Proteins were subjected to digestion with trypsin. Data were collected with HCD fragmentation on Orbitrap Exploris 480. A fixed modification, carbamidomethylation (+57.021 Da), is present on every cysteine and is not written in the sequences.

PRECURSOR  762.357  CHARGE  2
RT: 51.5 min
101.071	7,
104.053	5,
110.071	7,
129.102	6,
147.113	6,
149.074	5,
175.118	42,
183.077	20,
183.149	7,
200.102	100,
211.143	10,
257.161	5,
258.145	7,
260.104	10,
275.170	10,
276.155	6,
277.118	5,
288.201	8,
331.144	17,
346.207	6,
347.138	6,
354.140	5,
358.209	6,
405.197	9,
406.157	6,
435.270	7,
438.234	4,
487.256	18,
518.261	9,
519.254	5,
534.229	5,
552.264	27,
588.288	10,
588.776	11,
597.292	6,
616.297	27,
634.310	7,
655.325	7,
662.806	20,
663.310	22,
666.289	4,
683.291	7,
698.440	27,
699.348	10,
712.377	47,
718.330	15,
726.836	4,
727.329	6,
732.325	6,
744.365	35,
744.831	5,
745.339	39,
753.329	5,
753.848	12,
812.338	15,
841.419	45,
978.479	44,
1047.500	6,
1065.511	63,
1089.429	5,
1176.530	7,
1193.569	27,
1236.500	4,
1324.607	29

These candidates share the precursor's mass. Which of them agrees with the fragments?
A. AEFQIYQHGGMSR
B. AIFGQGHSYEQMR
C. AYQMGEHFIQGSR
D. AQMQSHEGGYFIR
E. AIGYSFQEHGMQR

D - AQMQSHEGGYFIR.

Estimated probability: 99%
Fragment matches: 175.12 [y1] | 288.20 [y2] | 435.27 [y3] | 712.38 [y6] | 841.42 [y7] | 978.48 [y8] | 1065.51 [y9] | 1193.57 [y10] | 597.29 [y10++] | 1324.61 [y11] | 662.81 [y11++] | 726.84 [y12++] | 200.10 [b2] | 331.14 [b3] | 683.29 [b6] | 812.34 [b7] | 1089.43 [b10] | 1236.50 [b11] | 1047.50 [y9-H2O] | 1176.53 [y10-NH3] | 588.29 [y10-H2O++] | 588.78 [y10-NH3++] | 718.33 [y12-NH3++] | 183.08 [b2-NH3] | 666.29 [b12-H2O++] | 753.85 [precursor-NH3++] | 260.10 [internal-QM] | 347.14 [internal-MQS] | 354.14 [internal-SHE] | 101.07 [imm Q] | 104.05 [imm M] | 110.07 [imm H] | 663.31 [y11++ M+1]